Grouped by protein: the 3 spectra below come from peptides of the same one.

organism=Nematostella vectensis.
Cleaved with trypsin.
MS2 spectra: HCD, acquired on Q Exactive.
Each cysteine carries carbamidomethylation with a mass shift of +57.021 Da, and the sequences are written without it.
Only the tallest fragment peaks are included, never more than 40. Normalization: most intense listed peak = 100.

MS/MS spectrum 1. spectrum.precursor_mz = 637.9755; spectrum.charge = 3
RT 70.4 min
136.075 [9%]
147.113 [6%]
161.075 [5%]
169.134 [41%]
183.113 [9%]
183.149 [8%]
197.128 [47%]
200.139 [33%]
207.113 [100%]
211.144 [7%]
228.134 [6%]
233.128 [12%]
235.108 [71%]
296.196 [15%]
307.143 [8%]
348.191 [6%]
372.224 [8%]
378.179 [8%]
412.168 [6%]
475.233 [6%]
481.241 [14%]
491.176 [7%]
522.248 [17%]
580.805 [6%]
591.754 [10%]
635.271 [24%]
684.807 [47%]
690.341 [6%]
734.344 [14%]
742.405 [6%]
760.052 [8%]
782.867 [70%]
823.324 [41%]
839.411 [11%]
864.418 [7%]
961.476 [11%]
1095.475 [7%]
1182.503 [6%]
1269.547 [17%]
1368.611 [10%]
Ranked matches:
1. SFLPVVSSGSKPGMCACK, very strong
Matched peaks:
147.113	y1
307.143	y2
378.179	y3
823.324	y7
412.168	y7^2
1095.475	y10
1182.503	y11
591.754	y11^2
1269.547	y12
635.271	y12^2
1368.611	y13
684.807	y13^2
734.344	y14^2
782.867	y15^2
522.248	y15^3
839.411	y16^2
235.108	b2
348.191	b3
207.113	a2
169.134	PV-CO internal
183.149	LP-CO internal
197.128	PV internal
211.144	LP internal
296.196	PVV internal

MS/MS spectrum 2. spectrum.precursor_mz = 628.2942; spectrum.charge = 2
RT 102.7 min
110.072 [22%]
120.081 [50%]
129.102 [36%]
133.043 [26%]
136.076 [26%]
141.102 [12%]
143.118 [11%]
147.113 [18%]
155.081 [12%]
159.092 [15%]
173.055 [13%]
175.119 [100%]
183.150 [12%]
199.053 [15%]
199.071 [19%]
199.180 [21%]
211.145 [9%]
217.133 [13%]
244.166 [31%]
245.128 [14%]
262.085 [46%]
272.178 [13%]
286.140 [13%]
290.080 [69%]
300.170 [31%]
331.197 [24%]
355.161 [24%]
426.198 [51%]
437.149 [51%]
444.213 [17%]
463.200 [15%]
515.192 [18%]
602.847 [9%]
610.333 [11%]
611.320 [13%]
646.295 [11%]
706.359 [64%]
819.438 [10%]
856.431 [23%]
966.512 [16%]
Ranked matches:
1. CEFLPFMSPK, very strong
Matched peaks:
147.113	y1
244.166	y2
331.197	y3
706.359	y6
819.438	y7
966.512	y8
290.080	b2
437.149	b3
129.102	y1-H2O
133.043	a1
262.085	a2
183.150	LP-CO internal
211.145	LP internal
217.133	PF-CO internal
245.128	PF internal
463.200	PFMS internal
120.081	imm. F

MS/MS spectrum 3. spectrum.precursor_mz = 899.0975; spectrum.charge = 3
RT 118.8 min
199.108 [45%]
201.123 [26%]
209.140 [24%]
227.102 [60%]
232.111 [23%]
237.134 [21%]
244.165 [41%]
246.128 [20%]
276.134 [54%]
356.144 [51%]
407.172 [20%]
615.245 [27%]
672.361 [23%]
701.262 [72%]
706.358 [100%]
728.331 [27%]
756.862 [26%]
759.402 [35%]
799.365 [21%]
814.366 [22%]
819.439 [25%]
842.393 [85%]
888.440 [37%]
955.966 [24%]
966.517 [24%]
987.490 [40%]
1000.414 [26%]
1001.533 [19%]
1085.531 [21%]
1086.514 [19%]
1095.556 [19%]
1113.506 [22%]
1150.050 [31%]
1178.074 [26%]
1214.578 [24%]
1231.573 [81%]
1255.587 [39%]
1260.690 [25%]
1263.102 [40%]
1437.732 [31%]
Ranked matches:
1. AVPEEMQLAVDEKCEFLPFMSPK, very strong
Matched peaks:
244.165	y2
706.358	y6
819.439	y7
966.517	y8
1095.556	y9
1255.587	y10
756.862	y12^2
814.366	y13^2
955.966	y16^2
1085.531	y18^2
1150.050	y19^2
1214.578	y20^2
1263.102	y21^2
842.393	y21^3
356.144	PEE internal
615.245	PEEMQ internal
728.331	PEEMQL internal

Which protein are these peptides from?
Dihydropyrimidine dehydrogenase [NADP(+)] (NEMVEDRAFT_v1g190441, A7SJG5).

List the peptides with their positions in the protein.
SFLPVVSSGSKPGMCACK (308-325), AVPEEMQLAVDEKCEFLPFMSPK (372-394), CEFLPFMSPK (385-394).

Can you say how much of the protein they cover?
41/1081 residues (4%).